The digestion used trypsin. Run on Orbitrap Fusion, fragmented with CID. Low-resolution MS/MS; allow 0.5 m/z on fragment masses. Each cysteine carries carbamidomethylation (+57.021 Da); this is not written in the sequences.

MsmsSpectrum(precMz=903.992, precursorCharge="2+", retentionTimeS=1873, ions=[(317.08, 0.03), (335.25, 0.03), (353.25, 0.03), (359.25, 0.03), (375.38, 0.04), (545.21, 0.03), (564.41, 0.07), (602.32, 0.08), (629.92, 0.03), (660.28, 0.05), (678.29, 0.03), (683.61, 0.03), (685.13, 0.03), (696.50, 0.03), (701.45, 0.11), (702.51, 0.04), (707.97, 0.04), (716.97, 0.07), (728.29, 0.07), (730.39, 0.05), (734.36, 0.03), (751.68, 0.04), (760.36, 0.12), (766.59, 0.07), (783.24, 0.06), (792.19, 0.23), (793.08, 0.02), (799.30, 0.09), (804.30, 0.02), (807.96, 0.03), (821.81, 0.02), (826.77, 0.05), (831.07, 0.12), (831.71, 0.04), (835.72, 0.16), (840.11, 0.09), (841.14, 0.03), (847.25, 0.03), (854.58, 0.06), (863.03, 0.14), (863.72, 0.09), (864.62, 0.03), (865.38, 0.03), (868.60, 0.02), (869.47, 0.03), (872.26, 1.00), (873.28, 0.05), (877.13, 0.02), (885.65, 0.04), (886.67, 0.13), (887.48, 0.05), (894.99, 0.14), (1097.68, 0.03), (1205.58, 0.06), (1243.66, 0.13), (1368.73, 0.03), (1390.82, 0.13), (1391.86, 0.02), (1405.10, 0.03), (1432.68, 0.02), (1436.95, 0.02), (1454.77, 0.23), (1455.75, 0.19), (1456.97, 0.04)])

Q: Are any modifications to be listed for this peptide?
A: Yes. Modification list: oxidation on M7.

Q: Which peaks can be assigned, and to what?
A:
mz,ion
335.25,b3-H2O
353.25,b3
545.21,y5
564.41,b5
602.32,y6
730.39,y7
792.19,y15++
831.07,b16++
835.72,y16++
869.47,y9-NH3
886.67,y9
887.48,y9 isotope
894.99,prec-H2O++
1205.58,b11
1243.66,y12
1432.68,b14
1454.77,y14
1455.75,y14 isotope

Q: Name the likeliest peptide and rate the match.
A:
1. HSKPNPM(+15.99)LGVQGGIVEK (99%)

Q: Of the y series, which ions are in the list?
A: y5, y6, y7, y9, y12, y14, y15 and y16.

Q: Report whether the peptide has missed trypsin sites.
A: No missed sites.

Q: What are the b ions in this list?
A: b3, b5, b11, b14 and b16.

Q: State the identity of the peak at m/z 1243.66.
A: mz=1243.66; ion=y12; description=the last 12 residues (PMLGVQGGIVEK), charge 1+